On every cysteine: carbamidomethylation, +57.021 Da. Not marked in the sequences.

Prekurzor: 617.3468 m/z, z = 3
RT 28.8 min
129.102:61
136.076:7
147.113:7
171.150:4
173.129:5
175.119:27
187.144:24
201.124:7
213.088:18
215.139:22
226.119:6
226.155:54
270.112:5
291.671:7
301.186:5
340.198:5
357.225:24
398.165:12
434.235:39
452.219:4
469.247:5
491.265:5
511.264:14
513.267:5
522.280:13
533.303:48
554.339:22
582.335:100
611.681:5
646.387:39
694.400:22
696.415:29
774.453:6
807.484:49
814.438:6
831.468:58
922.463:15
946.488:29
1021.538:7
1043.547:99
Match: ISRPQPKPDGQLVSTAR (99%)
PTMs: none; Monoisotopic mass: 1849.0170 Da; Precursor mass error: +0.9 ppm; Matched intensity: 74%; Bond coverage: 12 of 16; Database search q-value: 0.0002; Species: Dreissena polymorpha; Stretches of unproven order: I1-S2, P4-Q5, S14-A16
Assignments:
y1	175.12
y4	434.24
y5	533.30
y6	646.39
y7	774.45
y8	831.47
y9	946.49
y10	1043.55
y10++	522.28
b2	201.12
b3	357.23
b5	582.34
b5++	291.67
b6++	340.20
b7	807.48
y8-NH3	814.44
y10-H2O++	513.27
a2	173.13
a5	554.34
internal-PD	213.09
internal-PQ	226.12
internal-PK	226.16
internal-PDGQ	398.17

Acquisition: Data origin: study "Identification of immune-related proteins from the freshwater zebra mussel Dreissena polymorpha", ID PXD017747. Sample source (organism): Dreissena polymorpha. The digestion used trypsin. These spectra were measured on Q Exactive HF.